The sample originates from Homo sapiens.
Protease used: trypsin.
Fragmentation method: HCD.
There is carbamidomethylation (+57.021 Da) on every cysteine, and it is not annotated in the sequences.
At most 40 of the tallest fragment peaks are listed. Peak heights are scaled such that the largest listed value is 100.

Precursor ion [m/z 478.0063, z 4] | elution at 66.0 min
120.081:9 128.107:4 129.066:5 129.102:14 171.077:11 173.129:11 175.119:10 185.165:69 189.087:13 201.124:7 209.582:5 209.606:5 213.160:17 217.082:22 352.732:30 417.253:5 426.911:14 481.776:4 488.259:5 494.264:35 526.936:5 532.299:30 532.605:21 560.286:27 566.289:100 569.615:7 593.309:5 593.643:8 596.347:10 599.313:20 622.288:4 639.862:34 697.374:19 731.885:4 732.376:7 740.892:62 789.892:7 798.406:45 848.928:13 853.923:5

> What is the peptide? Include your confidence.
IVTDSDSKTEELRFLR
Assignment confidence: 0.99
Also possible: none

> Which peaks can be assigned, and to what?
immonium F 120.081; int(VT-28) 173.129; y1 175.119; a2 185.165; int(TD-28) 189.087; int(VT) 201.124; b2 213.160; int(TD) 217.082; y5^2 352.732; y6^2 417.253; y10^3 426.911; y7^2 481.776; y12^3 494.264; y8^2 532.299; y13^3 532.605; y14^3 566.289; y9^2 596.347; y15^3 599.313; y10^2 639.862; y11^2 697.374; y12-18^2 731.885; y12-17^2 732.376; y12^2 740.892; y13-17^2 789.892; y13^2 798.406; y14^2 848.928

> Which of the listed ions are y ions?
y1, y5, y6, y7, y8, y9, y10, y11, y12, y13, y14 and y15.